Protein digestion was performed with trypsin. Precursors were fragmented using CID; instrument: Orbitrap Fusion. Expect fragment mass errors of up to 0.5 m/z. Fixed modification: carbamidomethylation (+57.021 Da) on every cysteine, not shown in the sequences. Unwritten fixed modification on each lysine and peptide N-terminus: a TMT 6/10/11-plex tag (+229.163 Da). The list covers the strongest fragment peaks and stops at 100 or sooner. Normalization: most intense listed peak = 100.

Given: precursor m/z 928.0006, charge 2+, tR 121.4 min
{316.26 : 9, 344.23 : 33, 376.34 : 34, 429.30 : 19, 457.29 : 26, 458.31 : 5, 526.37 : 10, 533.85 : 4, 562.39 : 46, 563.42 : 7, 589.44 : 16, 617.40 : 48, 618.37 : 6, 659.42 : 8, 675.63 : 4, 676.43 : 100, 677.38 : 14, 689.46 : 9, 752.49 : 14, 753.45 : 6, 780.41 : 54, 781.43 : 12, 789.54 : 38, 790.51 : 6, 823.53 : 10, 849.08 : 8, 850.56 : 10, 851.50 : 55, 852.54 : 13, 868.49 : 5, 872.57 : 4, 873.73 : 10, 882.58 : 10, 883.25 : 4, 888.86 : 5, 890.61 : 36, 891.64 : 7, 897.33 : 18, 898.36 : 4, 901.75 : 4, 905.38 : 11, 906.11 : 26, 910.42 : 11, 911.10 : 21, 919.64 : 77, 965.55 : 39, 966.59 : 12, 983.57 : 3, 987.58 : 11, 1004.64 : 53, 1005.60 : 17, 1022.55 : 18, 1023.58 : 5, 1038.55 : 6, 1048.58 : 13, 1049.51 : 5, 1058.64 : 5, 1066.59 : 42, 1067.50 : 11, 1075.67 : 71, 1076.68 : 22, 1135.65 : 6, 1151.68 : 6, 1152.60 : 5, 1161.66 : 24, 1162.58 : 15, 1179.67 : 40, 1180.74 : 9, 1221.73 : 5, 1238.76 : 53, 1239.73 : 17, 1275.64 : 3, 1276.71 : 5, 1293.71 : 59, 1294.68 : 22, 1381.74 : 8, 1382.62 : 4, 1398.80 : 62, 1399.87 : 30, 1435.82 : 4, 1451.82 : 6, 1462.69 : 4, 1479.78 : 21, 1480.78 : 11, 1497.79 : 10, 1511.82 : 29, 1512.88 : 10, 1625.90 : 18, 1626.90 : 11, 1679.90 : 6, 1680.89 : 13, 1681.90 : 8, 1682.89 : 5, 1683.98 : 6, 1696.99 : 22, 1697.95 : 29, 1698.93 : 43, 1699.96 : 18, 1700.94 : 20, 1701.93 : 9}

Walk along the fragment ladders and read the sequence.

The precursor's neutral mass is 1853.987 Da, given m/z 928.0006 and charge 2+.

Reading the y ions from the C-terminus, with water plus a proton (19.018) as the start:
y1 376.34: +357.32 = K(+229.16)
y2 562.39: +186.05 = W
y3 676.43: +114.04 = N
y4 789.54: +113.11 = L/I
y5 890.61: +101.07 = T
y6 1004.64: +114.03 = N
y7 1075.67: +71.03 = A
y8 1238.76: +163.09 = Y
y9 1398.80: +160.04 = C(+57.02)
y10 1511.82: +113.02 = L/I
What is left from the last y ion to MH+: 343.17 = N with the terminal +229.16

b ladder, read from the N-terminal end, beginning with a proton (1.007):
b1 344.23: +343.22 = N with the terminal +229.16
b2 457.29: +113.06 = L/I
b3 617.40: +160.11 = C(+57.02)
b4 780.41: +163.01 = Y
b5 851.50: +71.09 = A
b6 965.55: +114.05 = N
b7 1066.59: +101.04 = T
b8 1179.67: +113.08 = L/I
b9 1293.71: +114.04 = N
b10 1479.78: +186.07 = W
Remaining mass between the last b ion and MH+ - H2O: 357.20 = K(+229.16)

The peptide comes out as NLCYANTINWK, calculated mass 1853.986 Da. The mass differences alone cannot distinguish L from I.

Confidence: near certain
Identified fragments: 316.26: a1; 344.23: b1; 376.34: y1; 429.30: a2; 457.29: b2; 458.31: b2 isotope; 562.39: y2; 563.42: y2 isotope; 589.44: a3; 617.40: b3; 618.37: b3 isotope; 659.42: y3-NH3; 676.43: y3; 677.38: y3 isotope; 752.49: a4; 780.41: b4; 781.43: b4 isotope; 789.54: y4; 790.51: y4 isotope; 823.53: a5; 851.50: b5; 852.54: b5 isotope; 872.57: y5-H2O; 890.61: y5; 891.64: y5 isotope; 965.55: b6; 966.59: b6 isotope; 987.58: y6-NH3; 1004.64: y6; 1005.60: y6 isotope; 1038.55: a7; 1048.58: b7-H2O; 1058.64: y7-NH3; 1066.59: b7; 1067.50: b7 isotope; 1075.67: y7; 1076.68: y7 isotope; 1151.68: a8; 1161.66: b8-H2O; 1162.58: b8-H2O isotope; 1179.67: b8; 1180.74: b8 isotope; 1221.73: y8-NH3; 1238.76: y8; 1239.73: y8 isotope; 1275.64: b9-H2O; 1276.71: b9-NH3; 1293.71: b9; 1294.68: b9 isotope; 1381.74: y9-NH3; 1382.62: y9-NH3 isotope; 1398.80: y9; 1399.87: y9 isotope; 1451.82: a10; 1462.69: b10-NH3; 1479.78: b10; 1480.78: b10 isotope; 1511.82: y10; 1512.88: y10 isotope